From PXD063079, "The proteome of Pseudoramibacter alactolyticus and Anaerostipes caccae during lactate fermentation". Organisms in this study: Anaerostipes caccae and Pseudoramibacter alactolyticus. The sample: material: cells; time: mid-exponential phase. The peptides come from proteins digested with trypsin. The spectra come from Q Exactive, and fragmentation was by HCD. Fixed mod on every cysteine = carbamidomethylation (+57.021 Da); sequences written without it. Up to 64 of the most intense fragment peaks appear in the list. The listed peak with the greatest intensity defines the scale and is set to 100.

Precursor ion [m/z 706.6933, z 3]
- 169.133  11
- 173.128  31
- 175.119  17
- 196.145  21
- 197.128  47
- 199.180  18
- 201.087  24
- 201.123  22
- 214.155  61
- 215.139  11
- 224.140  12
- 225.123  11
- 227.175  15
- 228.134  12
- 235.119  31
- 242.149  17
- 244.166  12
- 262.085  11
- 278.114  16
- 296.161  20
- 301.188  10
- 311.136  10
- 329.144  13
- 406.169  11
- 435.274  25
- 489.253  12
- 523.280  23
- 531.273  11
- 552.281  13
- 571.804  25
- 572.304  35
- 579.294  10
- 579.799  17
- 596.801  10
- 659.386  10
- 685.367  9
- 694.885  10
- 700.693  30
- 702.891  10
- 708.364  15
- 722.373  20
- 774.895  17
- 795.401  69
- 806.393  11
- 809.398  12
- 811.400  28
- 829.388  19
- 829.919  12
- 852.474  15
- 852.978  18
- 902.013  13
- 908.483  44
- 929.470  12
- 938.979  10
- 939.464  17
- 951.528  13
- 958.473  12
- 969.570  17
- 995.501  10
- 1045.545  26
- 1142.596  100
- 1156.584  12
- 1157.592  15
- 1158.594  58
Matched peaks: 175.119 [y1] | 435.274 [y3] | 708.364 [y6] | 795.401 [y7] | 908.483 [y8] | 1045.545 [y9] | 523.280 [y9^2] | 1158.594 [y10] | 579.799 [y10^2] | 774.895 [y13^2] | 995.501 [y17^2] | 242.149 [b2] | 829.919 [y14-H2O^2] | 224.140 [b2-H2O] | 225.123 [b2-NH3] | 296.161 [b3-NH3] | 552.281 [b5-H2O] | 829.388 [b7-H2O] | 214.155 [a2] | 700.693 [prec-H2O^3] | 173.128 [int IS-CO] | 201.087 [int AE] | 201.123 [int IS] | 228.134 [int NI] | 278.114 [int YN] | 311.136 [int AEQ-H2O] | 329.144 [int AEQ]
ID: QIAEQYNIP(ox)HISTGDIFR (prob. 50%) or QIAEQYNIPH(ox)ISTGDIFR (prob. 10%)
Precursor neutral mass: 2117.058 Da